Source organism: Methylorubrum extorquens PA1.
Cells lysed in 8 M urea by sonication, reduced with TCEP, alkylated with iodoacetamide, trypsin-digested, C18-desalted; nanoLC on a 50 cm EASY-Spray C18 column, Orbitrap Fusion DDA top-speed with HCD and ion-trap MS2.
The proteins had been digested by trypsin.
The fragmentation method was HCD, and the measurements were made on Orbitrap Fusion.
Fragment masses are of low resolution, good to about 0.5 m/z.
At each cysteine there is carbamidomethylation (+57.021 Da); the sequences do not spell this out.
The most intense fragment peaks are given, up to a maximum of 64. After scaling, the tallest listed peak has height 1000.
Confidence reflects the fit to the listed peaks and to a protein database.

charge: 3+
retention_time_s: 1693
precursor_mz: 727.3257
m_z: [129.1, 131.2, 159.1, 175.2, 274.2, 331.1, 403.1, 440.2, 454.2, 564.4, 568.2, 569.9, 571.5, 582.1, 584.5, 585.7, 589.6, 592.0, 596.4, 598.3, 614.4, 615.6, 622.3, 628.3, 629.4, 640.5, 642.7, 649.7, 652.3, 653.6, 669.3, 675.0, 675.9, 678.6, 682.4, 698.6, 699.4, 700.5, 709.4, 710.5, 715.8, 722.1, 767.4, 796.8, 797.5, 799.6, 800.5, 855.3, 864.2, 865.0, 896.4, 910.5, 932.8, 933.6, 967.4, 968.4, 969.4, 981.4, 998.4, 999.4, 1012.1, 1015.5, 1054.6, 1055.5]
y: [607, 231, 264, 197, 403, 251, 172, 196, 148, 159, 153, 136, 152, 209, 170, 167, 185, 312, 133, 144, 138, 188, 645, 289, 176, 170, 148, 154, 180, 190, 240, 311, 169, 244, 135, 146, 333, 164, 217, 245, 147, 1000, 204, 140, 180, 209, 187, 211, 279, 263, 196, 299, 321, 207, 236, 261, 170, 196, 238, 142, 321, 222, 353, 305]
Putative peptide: SASAHEGGWDKSAENSYEVR - 0.99
Modifications: none; Theoretical neutral mass: 2178.9566 Da; Matched intensity: 30%; Backbone bonds with an ion: 11 of 19; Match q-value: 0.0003; Observed mass: 2178.955 Da; Order taken from the database: S1-A2, E6-D10, N15-E18
Fragment annotation: 622.3 = b7-18 or y16(3+), 274.2 = y2, 1054.6 = y9, 932.8 = y16(2+), 592.0 = y10(2+), 675.0 = y18(3+), 864.2 = y15(2+), 968.4 = y17(2+), 998.4 = b10, 967.4 = y8, 131.2 = a2, 767.4 = y6, 175.2 = y1, 896.4 = y7, 454.2 = b5, 598.3 = b12-18(2+), 999.4 = b10 iso1